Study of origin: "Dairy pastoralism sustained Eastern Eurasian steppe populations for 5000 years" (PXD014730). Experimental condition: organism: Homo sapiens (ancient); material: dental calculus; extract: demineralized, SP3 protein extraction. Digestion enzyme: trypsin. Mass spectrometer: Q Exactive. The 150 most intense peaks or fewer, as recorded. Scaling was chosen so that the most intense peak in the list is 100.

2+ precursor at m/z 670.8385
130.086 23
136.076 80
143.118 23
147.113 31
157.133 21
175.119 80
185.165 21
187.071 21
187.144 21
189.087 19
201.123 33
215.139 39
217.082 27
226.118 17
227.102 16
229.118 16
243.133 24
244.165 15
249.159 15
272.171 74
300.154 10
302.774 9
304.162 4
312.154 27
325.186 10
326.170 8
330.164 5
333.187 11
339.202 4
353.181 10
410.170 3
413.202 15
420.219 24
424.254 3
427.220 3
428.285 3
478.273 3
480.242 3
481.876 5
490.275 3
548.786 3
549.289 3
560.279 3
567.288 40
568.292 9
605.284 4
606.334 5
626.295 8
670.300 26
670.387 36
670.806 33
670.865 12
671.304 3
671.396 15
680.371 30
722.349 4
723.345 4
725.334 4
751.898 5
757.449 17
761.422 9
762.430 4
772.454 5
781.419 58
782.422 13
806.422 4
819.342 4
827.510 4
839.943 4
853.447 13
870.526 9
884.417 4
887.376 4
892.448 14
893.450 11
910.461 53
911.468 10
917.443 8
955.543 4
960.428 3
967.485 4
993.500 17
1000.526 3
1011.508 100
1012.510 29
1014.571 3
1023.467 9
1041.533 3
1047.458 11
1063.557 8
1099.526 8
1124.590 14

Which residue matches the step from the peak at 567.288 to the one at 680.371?
Observed 113.083, residue mass 113.084, matched to leucine or isoleucine (L/I).

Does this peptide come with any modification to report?
The answer is no.

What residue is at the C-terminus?
Arginine (R)

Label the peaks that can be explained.
175.119 (y1+ +R); 333.187 (y3+ +GT); 420.219 (y4+ +S); 567.288 (y5+ +F); 680.371 (y6+ +I); 781.419 (y7+ +T); 910.461 (y8+ +E); 1011.508 (y9+ +T); 1124.590 (y10+ +I); 217.082 (b2+ +DT); 330.164 (b3+ +I); 892.448 (y8-H2O+); 993.500 (y9-H2O+); 312.154 (b3-H2O+); 413.202 (b4-H2O+); 189.087 (a2+); 187.144 (int. TI-CO); 215.139 (int. TI); 568.292 (y5+ isotope); 782.422 (y7+ isotope); 893.450 (y8-H2O+ isotope); 911.468 (y8+ isotope); 1012.510 (y9+ isotope)

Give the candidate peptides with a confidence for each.
DTITETIFSGTR (0.99)